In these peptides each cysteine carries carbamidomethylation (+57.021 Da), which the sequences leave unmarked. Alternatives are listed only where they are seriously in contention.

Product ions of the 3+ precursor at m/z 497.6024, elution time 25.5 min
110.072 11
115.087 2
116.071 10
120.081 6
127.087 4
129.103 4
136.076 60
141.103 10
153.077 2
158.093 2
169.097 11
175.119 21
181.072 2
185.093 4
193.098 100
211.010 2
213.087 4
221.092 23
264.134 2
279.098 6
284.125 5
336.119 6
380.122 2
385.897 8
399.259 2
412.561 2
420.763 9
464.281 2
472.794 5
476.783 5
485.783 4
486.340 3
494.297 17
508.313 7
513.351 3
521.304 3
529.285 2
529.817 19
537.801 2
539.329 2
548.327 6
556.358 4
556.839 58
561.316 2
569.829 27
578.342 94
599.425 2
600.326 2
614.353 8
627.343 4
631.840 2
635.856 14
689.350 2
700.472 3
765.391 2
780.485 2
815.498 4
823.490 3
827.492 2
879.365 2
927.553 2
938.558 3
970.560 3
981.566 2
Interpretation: GYDPAFGARPLK[+43.0058]R
ID confidence: 85%
Mods: carbamylation on K12; Calculated mass: 1489.7790 Da; Precursor error: +4.3 ppm; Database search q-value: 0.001; Protein's organism: Candidatus Nitrospira; Residues the ladder does not order: G1-Y2, G7-R9, P10-K12
Ion assignments: 120.08 [immonium F], 136.08 [immonium Y], 141.10 [int(PA-CO)], 158.09 [y1-NH3], 169.10 [int(PA)], 175.12 [y1], 185.09 [int(DP-CO)], 193.10 [a2], 213.09 [int(DP)], 221.09 [b2], 279.10 [int(YD)], 284.13 [int(DPA)], 336.12 [b3], 385.90 [y10+++], 420.76 [y7++], 485.78 [y8-NH3++], 494.30 [y8++], 521.30 [y9-NH3++], 529.82 [y9++], 539.33 [y4-NH3], 556.36 [y4], 569.83 [y10-NH3++], 578.34 [y10++], 600.33 [int(PAFGAR)], 627.34 [y11-NH3++], 635.86 [y11++], 823.49 [y7-NH3], 970.56 [y8-NH3]

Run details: Derived from Candidatus Nitrospira inopinata. The proteins were cleaved with trypsin. Instrument: Q Exactive HF (fragmentation by HCD).